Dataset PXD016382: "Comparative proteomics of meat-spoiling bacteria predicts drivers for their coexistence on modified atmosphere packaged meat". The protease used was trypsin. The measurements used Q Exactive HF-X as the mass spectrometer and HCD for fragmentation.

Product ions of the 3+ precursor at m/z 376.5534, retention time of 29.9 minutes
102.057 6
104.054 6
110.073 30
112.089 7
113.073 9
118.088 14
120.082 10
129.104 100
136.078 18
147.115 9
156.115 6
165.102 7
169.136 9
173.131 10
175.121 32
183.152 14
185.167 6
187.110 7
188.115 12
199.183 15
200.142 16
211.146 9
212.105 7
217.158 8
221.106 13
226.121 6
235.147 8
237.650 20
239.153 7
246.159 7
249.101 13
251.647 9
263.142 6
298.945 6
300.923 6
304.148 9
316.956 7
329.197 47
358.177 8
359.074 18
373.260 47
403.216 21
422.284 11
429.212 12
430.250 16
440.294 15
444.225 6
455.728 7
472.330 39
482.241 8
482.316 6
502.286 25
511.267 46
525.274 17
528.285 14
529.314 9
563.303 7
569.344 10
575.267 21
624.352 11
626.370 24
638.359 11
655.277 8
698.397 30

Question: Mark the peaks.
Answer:
329.20	y3
175.12	y1
502.29	b4
626.37	y6
403.22	b3
430.25	y4
304.15	b2
529.31	y5
251.65	b4^2+
165.10	y3^2+
112.09	imm(R-17)
104.05	imm(M)

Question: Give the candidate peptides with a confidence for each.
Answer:
1. RM[+15.9949]VVPVTPGR - 99%

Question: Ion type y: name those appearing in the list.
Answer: y1, y3, y4, y5 and y6.

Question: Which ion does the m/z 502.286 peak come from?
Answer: Ion: b4. m/z: 502.286. Corresponds to the first 4 residues (RMVV), charge 1+.

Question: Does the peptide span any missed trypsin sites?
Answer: 1 found, after R1.